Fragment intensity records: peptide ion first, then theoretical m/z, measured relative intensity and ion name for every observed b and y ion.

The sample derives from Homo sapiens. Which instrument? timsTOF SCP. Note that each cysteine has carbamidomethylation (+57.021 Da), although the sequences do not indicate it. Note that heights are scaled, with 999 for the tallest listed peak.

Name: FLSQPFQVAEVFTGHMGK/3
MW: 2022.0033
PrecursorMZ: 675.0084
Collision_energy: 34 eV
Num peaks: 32
261.1598 205 b2
315.6550 257 y6++
335.1747 300 y3
348.1918 348 b3
389.1892 244 y7++
438.7234 243 y8++
472.2337 305 y4
476.2504 271 b4
503.2448 155 y9++
529.2551 360 y5
538.7633 171 y10++
573.3031 239 b5
588.2975 161 y11++
630.3028 503 y6
652.3268 387 y12++
720.3715 109 b6
725.8610 321 y13++
774.3874 999 y14++
777.3712 799 y7
838.4167 125 y15++
848.4301 269 b7
876.4396 327 y8
881.9327 378 y16++
938.4747 173 y17++
938.9562 223 b17++
947.4985 127 b8
1005.4822 227 y9
1018.5356 102 b9
1076.5193 442 y10
1147.5782 89 b10
1175.5878 64 y11
1303.6464 64 y12

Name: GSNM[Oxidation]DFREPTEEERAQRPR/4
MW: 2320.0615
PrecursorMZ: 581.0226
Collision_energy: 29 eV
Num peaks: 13
259.1037 325 b3
272.1717 487 y2
406.1391 142 b4
456.7597 999 y7++
525.7191 495 b9++
576.2429 479 b10++
585.8024 728 y9++
627.3685 312 y5
636.3262 387 y10++
668.2344 350 b6
684.8525 612 y11++
749.3738 250 y12++
953.3782 279 b8

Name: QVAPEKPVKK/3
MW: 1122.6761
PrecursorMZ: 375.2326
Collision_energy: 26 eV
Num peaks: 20
228.1343 126 b2
275.2078 394 y2
299.1714 116 b3
300.2156 159 y5++
364.7369 181 y6++
374.2762 241 y3
375.7109 145 b7++
396.2242 163 b4
413.2633 495 y7++
448.7818 271 y8++
471.3289 999 y4
489.2926 170 b9++
525.2667 94 b5
599.4239 431 y5
653.3617 88 b6
728.4665 441 y6
750.4145 140 b7
825.5193 235 y7
849.4829 118 b8
896.5564 116 y8

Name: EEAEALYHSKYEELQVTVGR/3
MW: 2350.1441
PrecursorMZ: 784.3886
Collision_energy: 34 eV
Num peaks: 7
459.1722 548 b4
530.2093 407 b5
531.3250 459 y5
659.3835 762 y6
704.8752 859 y12++
772.4676 999 y7
773.4046 859 y13++

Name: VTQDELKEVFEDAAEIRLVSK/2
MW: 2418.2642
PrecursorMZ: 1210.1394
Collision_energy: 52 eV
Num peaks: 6
573.2515 725 b5
602.3984 963 y5
686.3356 797 b6
943.4731 999 b8
1042.5415 238 b9
1101.6262 523 y10

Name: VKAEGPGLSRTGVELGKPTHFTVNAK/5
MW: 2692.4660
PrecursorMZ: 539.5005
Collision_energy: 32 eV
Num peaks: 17
299.2078 458 b3
332.1928 338 y3
408.7218 319 y7++
431.2613 444 y4
507.7720 504 y9++
532.3090 772 y5
548.8091 999 b11++
577.3198 532 b12++
639.3461 305 b7
656.8723 717 y12++
679.3774 301 y6
799.4385 291 y15++
816.4363 106 y7
917.4839 194 y8
1014.5367 486 y9
1142.6317 402 y10
1252.7008 273 b13

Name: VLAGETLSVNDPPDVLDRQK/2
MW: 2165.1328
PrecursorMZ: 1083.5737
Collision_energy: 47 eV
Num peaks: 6
431.2725 999 y3
684.3926 848 b7
970.5316 862 y8
1067.5844 438 y9
1099.5630 835 b11
1507.7639 917 b15

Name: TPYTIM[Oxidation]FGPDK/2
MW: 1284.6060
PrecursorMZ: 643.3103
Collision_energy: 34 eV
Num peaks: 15
262.1397 298 y2
359.1925 301 y3
362.1711 465 b3
416.2140 804 y4
463.2187 424 b4
563.2824 452 y5
576.3028 215 b5
710.3178 544 y6
723.3382 123 b6
823.4019 445 y7
870.4066 31 b7
924.4495 999 y8
927.4280 277 b8
1087.5128 181 y9
1184.5657 393 y10

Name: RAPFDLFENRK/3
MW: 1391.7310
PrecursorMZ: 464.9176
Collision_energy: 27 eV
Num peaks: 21
303.2139 222 y2
325.1983 181 b3
347.1876 181 y5++
350.6925 415 b6++
403.7296 438 y6++
417.2568 348 y3
424.2267 312 b7++
461.2431 377 y7++
472.2667 625 b4
488.7480 304 b8++
546.2994 602 y4
583.3036 450 y9++
587.2936 999 b5
618.8222 146 y10++
693.3679 602 y5
700.3777 415 b6
806.4519 207 y6
847.4461 123 b7
921.4789 123 y7
1068.5472 137 y8
1165.6000 26 y9

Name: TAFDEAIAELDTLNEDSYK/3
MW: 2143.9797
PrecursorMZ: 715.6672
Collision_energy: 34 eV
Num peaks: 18
310.1761 733 y2
397.2082 655 y3
435.1874 389 b4
485.2298 804 y8++
512.2351 837 y4
564.2300 772 b5
635.2672 279 b6
641.2777 629 y5
748.3512 999 b7
755.3206 733 y6
791.3857 435 y14++
819.3883 675 b8
868.4047 694 y7
948.4309 253 b9
969.4524 279 y8
1084.4794 214 y9
1197.5634 422 y10
1397.6431 513 y12

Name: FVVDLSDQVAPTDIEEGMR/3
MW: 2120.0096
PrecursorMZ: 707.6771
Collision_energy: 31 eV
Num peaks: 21
247.1441 300 b2
346.2125 566 b3
367.6787 570 y6++
461.2395 310 b4
492.2235 473 y4
524.2424 999 y9++
559.7610 752 y10++
574.3235 561 b5
621.2661 504 y5
661.3555 305 b6
734.3502 283 y6
774.3539 526 y14++
776.3825 508 b7
849.3771 252 y7
904.4411 416 b8
950.4247 164 y8
987.4778 256 y18++
1003.5095 402 b9
1047.4775 685 y9
1074.5466 411 b10
1118.5146 305 y10

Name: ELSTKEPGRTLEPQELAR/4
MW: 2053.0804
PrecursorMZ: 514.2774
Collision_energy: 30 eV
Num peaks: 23
246.1561 379 y2
330.1660 456 b3
357.2007 807 y6++
359.2401 999 y3
393.2056 236 b7++
431.2137 329 b4
488.2827 994 y4
550.2908 719 b10++
559.3086 434 b5
606.8328 577 b11++
616.3413 335 y5
635.3491 642 y11++
671.3541 505 b12++
683.8755 730 y12++
688.3512 401 b6
713.3940 236 y6
719.8804 456 b13++
748.3968 516 y13++
783.9097 527 b14++
785.4039 395 b7
812.4443 549 y14++
955.5208 291 y8
1099.5742 230 b10

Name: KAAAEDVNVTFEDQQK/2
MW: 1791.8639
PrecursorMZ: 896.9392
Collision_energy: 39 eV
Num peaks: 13
271.1765 579 b3
403.2299 193 y3
471.2562 606 b5
518.2569 282 y4
586.2831 393 b6
647.2995 648 y5
685.3515 358 b7
794.3679 455 y6
895.4156 999 y7
898.4629 792 b9
994.4840 193 y8
1522.7020 365 y13
1593.7391 234 y14